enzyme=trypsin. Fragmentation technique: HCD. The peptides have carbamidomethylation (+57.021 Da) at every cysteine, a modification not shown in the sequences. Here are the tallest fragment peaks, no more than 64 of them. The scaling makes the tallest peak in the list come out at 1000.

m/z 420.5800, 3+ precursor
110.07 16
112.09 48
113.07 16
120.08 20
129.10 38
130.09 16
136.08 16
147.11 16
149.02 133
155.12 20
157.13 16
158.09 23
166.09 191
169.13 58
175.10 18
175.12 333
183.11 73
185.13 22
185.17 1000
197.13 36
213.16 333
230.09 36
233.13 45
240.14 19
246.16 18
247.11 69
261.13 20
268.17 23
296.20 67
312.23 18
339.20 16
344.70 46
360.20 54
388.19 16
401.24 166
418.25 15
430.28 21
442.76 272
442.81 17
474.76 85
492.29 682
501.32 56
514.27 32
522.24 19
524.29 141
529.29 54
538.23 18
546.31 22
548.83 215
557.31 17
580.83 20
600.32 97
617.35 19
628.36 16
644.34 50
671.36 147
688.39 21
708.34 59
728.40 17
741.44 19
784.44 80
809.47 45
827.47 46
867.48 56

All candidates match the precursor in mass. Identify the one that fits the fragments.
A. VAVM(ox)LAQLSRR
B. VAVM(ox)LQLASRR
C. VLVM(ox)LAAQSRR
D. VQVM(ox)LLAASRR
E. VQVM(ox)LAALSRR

Candidate C.

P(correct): 0.99
Fragment annotation: 112.09 is immonium R-NH3; 157.13 is LA-CO internal; 158.09 is y1-NH3; 175.12 is y1; 185.13 is LA internal; 185.17 is a2; 213.16 is b2; 233.13 is M(ox)L-CO internal; 247.11 is VM(ox) internal; 261.13 is M(ox)L internal; 312.23 is b3; 344.70 is y6++; 360.20 is LVM(ox) internal; 401.24 is y7++; 418.25 is y3; 442.76 is y8-CH4SO++; 474.76 is y8++; 492.29 is y9-CH4SO++; 524.29 is y9++; 529.29 is y4-NH3; 546.31 is y4; 600.32 is y5-NH3; 617.35 is y5; 671.36 is y6-NH3; 688.39 is y6; 784.44 is y7-NH3